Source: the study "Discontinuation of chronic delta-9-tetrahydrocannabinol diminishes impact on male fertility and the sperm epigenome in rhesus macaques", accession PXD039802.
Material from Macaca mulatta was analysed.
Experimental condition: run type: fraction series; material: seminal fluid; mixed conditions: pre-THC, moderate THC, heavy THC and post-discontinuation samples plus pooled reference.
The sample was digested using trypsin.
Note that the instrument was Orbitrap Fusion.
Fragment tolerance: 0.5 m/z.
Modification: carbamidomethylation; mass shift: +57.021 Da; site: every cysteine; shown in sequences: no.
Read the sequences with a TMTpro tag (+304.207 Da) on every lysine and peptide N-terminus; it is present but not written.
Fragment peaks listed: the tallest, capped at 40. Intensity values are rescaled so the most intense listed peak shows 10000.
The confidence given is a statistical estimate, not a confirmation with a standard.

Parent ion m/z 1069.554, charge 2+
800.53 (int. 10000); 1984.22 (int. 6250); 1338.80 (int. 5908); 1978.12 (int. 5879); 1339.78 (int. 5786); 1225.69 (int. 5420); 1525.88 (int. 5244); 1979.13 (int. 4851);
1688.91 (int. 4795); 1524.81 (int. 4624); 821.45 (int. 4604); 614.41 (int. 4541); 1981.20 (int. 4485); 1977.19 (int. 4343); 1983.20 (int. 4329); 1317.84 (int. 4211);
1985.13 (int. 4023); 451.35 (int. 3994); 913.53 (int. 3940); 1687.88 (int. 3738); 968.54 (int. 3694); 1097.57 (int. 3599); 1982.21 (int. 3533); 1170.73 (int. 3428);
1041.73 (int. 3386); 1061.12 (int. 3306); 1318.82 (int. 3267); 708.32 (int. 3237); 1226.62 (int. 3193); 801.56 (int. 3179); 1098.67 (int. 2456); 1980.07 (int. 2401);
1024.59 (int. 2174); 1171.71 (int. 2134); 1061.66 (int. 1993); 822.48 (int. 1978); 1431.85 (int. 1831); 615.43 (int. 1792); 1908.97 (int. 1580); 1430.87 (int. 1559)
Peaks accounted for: 451.35 y1 +K | 614.41 y2 +Y | 800.53 y4 +GE | 913.53 y5 +L | 1041.73 y6 +Q | 1170.73 y7 +E | 1317.84 y8 +F | 1430.87 y9 +L | 708.32 b3 +NCE | 821.45 b4 +L | 968.54 b5 +F | 1097.57 b6 +E | 1225.69 b7 +Q | 1338.80 b8 +L | 1524.81 b10 +GE | 1687.88 b11 +Y | 1024.59 y6-NH3 | 615.43 y2 M+1 | 801.56 y4 M+1 | 822.48 b4 M+1 | 1098.67 b6 M+1 | 1171.71 y7 M+1 | 1226.62 b7 M+1 | 1318.82 y8 M+1 | 1339.78 b8 M+1 | 1525.88 b10 M+1 | 1688.91 b11 M+1
Sequences that fit:
  NCELFEQLGEYK (confident, 99%)
Mods: only the fixed ones
Chemical formula: C83[13C]14H150N18[15N]4O29S
Monoisotopic mass: 2137.1011 Da
Matched intensity: 68%
Bonds covered: 8 of 11
Precursor neutral mass: 2137.093 Da
Termini: one end was not made by the enzyme
Residues the ladder does not order: N1-E3, G9-E10